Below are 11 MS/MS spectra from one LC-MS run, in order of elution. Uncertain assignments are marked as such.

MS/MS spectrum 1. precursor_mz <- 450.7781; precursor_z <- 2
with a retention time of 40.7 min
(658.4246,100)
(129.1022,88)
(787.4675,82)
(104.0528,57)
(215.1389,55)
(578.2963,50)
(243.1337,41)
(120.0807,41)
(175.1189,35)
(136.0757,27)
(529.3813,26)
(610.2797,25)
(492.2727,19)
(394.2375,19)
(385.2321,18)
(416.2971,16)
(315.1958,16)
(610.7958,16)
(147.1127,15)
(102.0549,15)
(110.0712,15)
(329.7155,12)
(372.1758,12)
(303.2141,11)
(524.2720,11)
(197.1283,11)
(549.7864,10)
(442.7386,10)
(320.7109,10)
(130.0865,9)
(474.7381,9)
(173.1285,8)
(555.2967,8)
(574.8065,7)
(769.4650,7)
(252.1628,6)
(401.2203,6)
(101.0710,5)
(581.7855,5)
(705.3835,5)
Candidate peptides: {"IEEIIKR": 0.90}
Backbone bonds with an ion: 6 of 6; Precursor neutral mass: 899.542 Da
Identified fragments:
102.0549	imm. E
175.1189	y1
215.1389	a2
243.1337	b2
303.2141	y2
320.7109	y5-H2O²⁺
329.7155	y5²⁺
372.1758	b3
385.2321	y6-H2O²⁺
394.2375	y6²⁺
416.2971	y3
529.3813	y4
658.4246	y5
787.4675	y6

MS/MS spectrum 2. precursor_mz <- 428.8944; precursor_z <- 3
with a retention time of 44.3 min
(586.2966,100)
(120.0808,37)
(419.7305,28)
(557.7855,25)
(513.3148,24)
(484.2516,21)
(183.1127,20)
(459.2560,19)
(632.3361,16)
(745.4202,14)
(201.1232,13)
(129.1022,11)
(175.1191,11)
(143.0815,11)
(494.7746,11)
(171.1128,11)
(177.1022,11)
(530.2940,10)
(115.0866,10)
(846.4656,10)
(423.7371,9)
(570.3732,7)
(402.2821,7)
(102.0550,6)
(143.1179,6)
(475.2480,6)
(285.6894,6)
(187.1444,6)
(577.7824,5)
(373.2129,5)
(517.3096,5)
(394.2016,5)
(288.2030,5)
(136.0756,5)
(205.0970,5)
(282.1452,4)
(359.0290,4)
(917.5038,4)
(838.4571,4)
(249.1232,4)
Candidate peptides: not identified
Precursor neutral mass: 1283.661 Da

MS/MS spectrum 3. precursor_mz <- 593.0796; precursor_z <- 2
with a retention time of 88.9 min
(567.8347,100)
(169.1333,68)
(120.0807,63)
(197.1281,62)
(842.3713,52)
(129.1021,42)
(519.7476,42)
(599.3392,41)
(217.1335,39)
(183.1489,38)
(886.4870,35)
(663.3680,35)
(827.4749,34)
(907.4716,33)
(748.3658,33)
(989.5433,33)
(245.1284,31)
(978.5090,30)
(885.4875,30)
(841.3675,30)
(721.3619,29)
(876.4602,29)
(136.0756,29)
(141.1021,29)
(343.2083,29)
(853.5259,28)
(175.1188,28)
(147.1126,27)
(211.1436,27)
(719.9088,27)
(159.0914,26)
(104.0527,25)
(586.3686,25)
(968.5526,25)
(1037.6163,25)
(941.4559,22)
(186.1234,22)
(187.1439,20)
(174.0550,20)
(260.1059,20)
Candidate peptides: not identified
Precursor neutral mass: 1184.145 Da

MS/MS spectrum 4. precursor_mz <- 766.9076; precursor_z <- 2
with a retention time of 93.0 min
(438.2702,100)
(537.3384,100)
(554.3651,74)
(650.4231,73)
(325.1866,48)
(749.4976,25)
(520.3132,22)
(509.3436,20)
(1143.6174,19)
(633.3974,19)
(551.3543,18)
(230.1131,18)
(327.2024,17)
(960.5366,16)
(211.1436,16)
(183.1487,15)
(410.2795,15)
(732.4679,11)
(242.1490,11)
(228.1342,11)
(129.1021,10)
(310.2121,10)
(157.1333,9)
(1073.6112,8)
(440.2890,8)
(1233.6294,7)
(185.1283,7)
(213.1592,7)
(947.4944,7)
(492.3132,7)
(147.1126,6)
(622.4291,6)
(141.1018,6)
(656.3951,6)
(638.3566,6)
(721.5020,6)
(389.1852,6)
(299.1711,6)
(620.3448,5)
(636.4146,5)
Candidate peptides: no peptide assigned
Precursor neutral mass: 1531.801 Da

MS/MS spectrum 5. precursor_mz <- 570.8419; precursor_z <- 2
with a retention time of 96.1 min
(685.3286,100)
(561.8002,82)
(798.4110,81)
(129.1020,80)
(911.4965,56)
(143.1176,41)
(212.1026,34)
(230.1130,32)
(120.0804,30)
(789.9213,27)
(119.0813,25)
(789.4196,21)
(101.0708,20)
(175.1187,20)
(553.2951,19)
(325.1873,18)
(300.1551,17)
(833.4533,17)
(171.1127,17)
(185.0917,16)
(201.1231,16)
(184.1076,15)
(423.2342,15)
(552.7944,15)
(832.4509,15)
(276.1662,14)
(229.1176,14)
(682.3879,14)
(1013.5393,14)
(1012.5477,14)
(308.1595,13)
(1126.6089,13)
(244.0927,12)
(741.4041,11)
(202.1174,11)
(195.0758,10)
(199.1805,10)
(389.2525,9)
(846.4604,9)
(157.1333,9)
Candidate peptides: unknown
Precursor neutral mass: 1139.669 Da
Some peaks fit a peptide that may have been co-isolated: QTIIDFFTR, 2+, precursor 570.81. Ions: y1 175.1187, b2 230.1130, y2 276.1662, y3 423.2342, y5 685.3286, y6 798.4110, y7 911.4965, y8 1012.5477

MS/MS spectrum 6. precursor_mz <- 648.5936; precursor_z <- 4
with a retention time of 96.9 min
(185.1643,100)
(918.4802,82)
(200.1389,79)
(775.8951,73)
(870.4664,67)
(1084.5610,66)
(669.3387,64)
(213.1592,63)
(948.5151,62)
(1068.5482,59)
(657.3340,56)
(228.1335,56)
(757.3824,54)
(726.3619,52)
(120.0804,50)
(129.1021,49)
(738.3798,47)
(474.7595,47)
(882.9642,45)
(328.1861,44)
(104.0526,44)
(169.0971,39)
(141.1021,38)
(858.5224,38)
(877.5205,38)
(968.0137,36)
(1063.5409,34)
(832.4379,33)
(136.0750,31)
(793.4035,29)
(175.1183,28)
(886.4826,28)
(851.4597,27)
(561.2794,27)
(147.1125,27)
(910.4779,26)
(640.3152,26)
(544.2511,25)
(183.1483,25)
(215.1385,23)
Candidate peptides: no peptide assigned
Precursor neutral mass: 2590.345 Da

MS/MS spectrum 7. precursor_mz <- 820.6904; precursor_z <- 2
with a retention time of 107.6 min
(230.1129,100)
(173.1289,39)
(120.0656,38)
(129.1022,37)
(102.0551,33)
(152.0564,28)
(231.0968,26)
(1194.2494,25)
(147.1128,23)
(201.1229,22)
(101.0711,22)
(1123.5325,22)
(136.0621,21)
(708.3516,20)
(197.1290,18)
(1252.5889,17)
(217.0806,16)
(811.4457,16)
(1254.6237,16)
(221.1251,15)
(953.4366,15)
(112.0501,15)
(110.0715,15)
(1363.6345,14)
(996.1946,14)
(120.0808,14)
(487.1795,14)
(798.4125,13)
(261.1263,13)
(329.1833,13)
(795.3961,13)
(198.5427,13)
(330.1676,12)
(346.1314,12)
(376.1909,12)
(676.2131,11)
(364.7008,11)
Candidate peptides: unassigned
Precursor neutral mass: 1639.366 Da

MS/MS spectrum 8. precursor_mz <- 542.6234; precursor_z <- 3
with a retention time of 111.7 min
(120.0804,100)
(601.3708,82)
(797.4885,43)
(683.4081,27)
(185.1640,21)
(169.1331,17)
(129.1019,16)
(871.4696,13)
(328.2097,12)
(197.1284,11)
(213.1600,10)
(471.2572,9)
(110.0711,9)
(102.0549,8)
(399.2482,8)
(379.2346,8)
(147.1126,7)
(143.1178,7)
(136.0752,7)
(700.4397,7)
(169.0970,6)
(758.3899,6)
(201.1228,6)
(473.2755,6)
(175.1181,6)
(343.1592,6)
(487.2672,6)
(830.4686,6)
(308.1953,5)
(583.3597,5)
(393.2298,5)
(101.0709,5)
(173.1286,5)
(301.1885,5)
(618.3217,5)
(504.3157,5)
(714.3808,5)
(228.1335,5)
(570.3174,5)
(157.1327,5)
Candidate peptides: unidentified
Precursor neutral mass: 1624.848 Da
Some peaks fit a peptide that may have been co-isolated: VIKDNLFPVPPLFK, 3+, precursor 542.99. Ions: y1 147.1126, b2 213.1600, y4 504.3157, y5 601.3708, b6 683.4081, y6 700.4397, y7 797.4885

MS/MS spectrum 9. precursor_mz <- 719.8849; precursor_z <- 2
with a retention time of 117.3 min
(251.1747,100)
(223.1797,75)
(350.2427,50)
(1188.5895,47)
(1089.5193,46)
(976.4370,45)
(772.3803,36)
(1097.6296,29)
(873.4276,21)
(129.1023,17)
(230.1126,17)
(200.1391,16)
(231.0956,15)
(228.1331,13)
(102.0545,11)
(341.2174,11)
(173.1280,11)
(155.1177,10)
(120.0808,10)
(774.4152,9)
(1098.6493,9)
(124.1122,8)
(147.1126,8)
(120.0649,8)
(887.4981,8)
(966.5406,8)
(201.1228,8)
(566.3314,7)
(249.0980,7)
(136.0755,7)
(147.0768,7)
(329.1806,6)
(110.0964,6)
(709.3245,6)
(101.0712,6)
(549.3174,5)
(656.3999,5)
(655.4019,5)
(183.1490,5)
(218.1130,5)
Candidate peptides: not identified
Precursor neutral mass: 1437.755 Da

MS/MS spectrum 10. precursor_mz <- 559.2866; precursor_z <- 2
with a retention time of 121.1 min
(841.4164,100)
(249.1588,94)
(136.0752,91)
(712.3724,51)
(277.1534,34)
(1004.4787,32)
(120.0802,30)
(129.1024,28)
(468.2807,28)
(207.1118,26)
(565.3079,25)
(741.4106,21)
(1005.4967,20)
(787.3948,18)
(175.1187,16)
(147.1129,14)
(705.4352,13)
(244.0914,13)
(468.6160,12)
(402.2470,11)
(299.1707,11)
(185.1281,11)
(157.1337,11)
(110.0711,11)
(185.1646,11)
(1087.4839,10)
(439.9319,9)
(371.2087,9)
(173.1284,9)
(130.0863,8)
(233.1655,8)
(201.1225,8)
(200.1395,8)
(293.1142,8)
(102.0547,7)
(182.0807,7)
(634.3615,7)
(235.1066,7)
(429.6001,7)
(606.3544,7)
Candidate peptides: {"LYEFYQVR": 0.95}
Backbone bonds with an ion: 6 of 7; Precursor neutral mass: 1116.559 Da
Identified fragments:
102.0547	imm. E
120.0802	imm. F
136.0752	imm. Y
175.1187	y1
249.1588	a2
277.1534	b2
293.1142	YE internal
402.2470	y3
565.3079	y4
712.3724	y5
841.4164	y6
1004.4787	y7

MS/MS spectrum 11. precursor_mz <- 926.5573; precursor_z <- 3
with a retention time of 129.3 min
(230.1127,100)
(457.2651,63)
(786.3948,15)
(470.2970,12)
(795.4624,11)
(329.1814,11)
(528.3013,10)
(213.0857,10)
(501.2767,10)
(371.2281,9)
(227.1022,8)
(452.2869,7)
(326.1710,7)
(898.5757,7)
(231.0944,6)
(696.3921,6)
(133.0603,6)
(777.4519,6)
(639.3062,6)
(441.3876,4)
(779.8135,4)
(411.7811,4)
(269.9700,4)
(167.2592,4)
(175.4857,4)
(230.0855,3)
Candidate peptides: unassigned
Precursor neutral mass: 2776.650 Da

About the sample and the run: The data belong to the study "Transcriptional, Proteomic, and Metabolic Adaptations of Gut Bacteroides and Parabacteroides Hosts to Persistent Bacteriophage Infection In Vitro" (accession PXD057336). enzyme=trypsin. Spectra were acquired by HCD fragmentation; the instrument was Orbitrap Exploris 480.